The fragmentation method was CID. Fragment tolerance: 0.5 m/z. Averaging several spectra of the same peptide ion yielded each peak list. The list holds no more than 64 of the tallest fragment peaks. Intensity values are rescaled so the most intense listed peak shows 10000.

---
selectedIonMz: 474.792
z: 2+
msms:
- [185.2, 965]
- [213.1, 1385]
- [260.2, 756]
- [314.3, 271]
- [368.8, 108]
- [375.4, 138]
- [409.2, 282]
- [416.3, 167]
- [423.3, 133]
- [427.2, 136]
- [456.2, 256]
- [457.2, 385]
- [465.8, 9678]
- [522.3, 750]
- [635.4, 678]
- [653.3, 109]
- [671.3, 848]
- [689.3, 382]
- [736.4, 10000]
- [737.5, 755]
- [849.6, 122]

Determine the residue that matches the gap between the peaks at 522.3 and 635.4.
The spacing of 113.1 matches leucine or isoleucine (L/I), whose residue mass is 113.1.

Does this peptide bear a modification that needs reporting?
The answer is no.

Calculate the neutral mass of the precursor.
A neutral mass of 947.569 Da follows from (m/z − 1.00728) × 2.

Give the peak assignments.
260.2 is y2 +LK, 522.3 is y4 +FD, 635.4 is y5 +I, 736.4 is y6 +T, 213.1 is b2 +VI, 314.3 is b3 +T, 427.2 is b4 +I, 689.3 is b6 +FD, 409.2 is b4-H2O, 671.3 is b6-H2O, 185.2 is a2, 465.8 is prec-H2O²⁺, 737.5 is y6 M+1

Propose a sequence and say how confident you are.
1. VITIFDLK (confidence 99%)

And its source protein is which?
Uncharacterized protein C1711.08 (SPBC1711.08, Q9P782), residues 63 to 70.

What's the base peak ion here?
m/z 736.4, ion y6, the last 6 residues (TIFDLK), charge 1+.